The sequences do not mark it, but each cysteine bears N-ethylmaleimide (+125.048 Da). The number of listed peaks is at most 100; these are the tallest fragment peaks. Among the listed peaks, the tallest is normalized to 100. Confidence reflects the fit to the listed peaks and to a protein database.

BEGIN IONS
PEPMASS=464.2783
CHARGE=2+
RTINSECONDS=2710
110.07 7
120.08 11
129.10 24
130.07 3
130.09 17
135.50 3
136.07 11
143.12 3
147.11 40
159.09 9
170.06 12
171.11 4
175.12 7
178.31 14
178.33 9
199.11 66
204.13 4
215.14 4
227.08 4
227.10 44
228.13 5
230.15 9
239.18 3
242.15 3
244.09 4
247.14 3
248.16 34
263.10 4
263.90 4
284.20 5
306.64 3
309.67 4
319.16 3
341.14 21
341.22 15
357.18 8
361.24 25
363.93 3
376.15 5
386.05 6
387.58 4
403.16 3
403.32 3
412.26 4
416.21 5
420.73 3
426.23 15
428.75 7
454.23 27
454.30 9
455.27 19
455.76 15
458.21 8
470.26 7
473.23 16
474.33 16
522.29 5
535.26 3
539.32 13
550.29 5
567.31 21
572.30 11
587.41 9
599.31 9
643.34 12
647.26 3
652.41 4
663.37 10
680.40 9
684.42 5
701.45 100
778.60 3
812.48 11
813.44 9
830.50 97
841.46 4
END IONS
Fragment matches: 147.11 [y1 +K], 248.16 [y2 +T], 361.24 [y3 +L], 474.33 [y4 +L], 587.41 [y5 +L], 701.45 [y6 +N], 830.50 [y7 +E], 227.10 [b2 +PE], 341.14 [b3 +N], 454.23 [b4 +L], 567.31 [b5 +L], 680.40 [b6 +L], 129.10 [y1-H2O], 130.09 [y1-NH3], 230.15 [y2-H2O], 684.42 [y6-NH3], 812.48 [y7-H2O], 550.29 [b5-NH3], 663.37 [b6-NH3], 199.11 [a2], 426.23 [a4], 539.32 [a5], 455.27 [precursor-H2O²⁺], 455.76 [precursor-NH3²⁺], 215.14 [internal LT], 228.13 [internal NL], 244.09 [internal EN], 341.22 [internal NLL], 357.18 [internal ENL], 454.30 [internal NLLL], 470.26 [internal ENLL]
Top hit: PENLLLTK
Est. probability: 99%
Elemental formula: C42H74N10O13
Monoisotopic mass: 926.5437 Da
Precursor error: -1.8 ppm
Intensity explained: 72%

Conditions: The study's record names Yarrowia lipolytica and Rhodotorula toruloides. Recorded for this sample: strain: IFO0880; material: cells; method: label-free data-dependent acquisition, Orbitrap Fusion Lumos. Proteolysis: trypsin. Fragmented by HCD.